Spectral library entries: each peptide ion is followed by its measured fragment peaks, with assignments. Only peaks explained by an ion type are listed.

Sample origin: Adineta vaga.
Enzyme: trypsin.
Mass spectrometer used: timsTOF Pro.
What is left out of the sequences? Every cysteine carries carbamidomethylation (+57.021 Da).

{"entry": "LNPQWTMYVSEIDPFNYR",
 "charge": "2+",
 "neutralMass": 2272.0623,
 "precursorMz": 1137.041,
 "mz": [412.200,453.244,513.250,599.298,622.299,639.326,696.348,722.366,740.375,807.357,811.376,871.413,924.463,1034.482,1035.481,1053.505,1133.545,1140.525,1239.603,1402.674,1634.765,2027.942,2045.947,2159.977],
 "intensity": [23,33,34,18,62,175,354,19,79,35,201,111,29,42,46,70,114,185,129,48,35,96,999,42],
 "label": ["int. PQW","b4","int. PQWT","y4","b5-17","b5","y5","b6-18","b6","int. PQWTMY","y6","b7","y7","b8","y8-18","y8","b9","y9","y10","y11","y13","y16-18","y16","y17"]}
Est. probability: 99%

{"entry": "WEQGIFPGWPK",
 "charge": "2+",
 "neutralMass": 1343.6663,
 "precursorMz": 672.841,
 "mz": [244.165,288.135,302.152,316.130,430.243,444.190,484.188,487.270,488.233,501.211,584.319,597.265,614.296,731.388,744.336,761.361,840.411,841.379,844.468,898.415,901.497,915.435,1012.523,1029.552,1140.581,1141.571,1158.593],
 "intensity": [97,254,37,169,51,101,61,110,92,40,999,85,75,861,33,106,44,38,240,85,676,104,299,473,56,62,217],
 "label": ["y2","a2","int. FPG","b2","y3","b3","b4-17","y4","int. FPGW","b4","y5","b5-17","b5","y6","b6-17","b6","b7-18","b7-17","y7","b8-17","y8","b8","y9-17","y9","y10-18","y10-17","y10"]}
Est. probability: 99%